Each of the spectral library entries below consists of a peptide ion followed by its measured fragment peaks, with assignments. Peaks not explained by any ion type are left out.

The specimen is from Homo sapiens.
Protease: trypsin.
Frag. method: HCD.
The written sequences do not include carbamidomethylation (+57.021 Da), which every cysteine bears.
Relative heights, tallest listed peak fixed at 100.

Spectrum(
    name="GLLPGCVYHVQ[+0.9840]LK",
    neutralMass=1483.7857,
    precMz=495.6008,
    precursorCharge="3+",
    mz=[260.197, 315.113, 371.227, 389.241, 400.199, 401.207, 414.177, 488.304, 524.267, 552.780, 601.305, 625.362, 657.843, 714.300, 788.432, 887.499, 1047.529, 1104.558],
    intensity=[24, 20, 12, 11, 6, 24, 5, 12, 25, 18, 100, 13, 11, 14, 31, 16, 14, 25],
    annotation=["y2+", "int. PGC", "y3-H2O+", "y3+", "int. VYH", "y10+++", "int. PGCV", "y4+", "y8++", "y9++", "y10++", "y5+", "y11++", "int. PGCVYH", "y6+", "y7+", "y8+", "y9+"]
)
Confidence: high, 90%

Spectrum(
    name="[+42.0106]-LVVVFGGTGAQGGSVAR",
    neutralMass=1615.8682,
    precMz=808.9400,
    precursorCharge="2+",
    mz=[120.081, 175.119, 199.144, 255.170, 326.244, 354.239, 453.307, 546.294, 674.357, 802.416, 903.457, 960.481, 999.488, 1017.505, 1164.578, 1263.651],
    intensity=[8, 10, 7, 76, 19, 100, 56, 9, 10, 25, 10, 30, 7, 66, 71, 21],
    annotation=["immonium F", "y1+", "int. VV", "b2+", "a3+", "b3+", "b4+", "y6+", "y7+", "y9+", "y10+", "y11+", "y12-H2O+", "y12+", "y13+", "y14+"]
)
Confidence: very high, 99%